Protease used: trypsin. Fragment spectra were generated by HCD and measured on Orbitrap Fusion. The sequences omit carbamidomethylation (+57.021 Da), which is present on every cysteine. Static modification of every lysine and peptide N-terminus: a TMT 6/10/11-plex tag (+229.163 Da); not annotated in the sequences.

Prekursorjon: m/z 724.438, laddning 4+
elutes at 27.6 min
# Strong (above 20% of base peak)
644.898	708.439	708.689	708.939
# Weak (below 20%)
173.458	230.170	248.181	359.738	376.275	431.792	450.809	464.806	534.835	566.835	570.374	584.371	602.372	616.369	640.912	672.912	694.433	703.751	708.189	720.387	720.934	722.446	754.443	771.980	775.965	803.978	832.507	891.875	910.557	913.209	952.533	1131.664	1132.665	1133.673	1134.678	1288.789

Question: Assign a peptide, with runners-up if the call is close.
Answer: MKPLM(+15.99)GVIYVPLTDKEK (95%)

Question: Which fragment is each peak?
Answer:
376.275	y1+
431.792	y3++
1288.789	y7+
644.898	y7++
694.433	y8++
775.965	y9++
832.507	y10++
910.557	y12++
359.738	b2++
464.806	b4++
1132.665	b6+
566.835	b6++
616.369	b7++
672.912	b8++
754.443	b9++
803.978	b10++
708.439	prec-CH4SO++++
230.170	intact tag
708.689	prec-CH4SO++++ 13C
708.939	prec-CH4SO++++ 13C2
1133.673	b6+ 13C
1134.678	b6+ 13C2

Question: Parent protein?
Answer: Protein-L-isoaspartate(D-aspartate) O-methyltransferase (PCMT1, P22061), residues 205 to 221.

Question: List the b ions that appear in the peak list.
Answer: b2, b4, b6, b7, b8, b9 and b10.

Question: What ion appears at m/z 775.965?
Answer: That's y9++ at m/z 775.965, in other words the last 9 residues (YVPLTDKEK), charge 2+.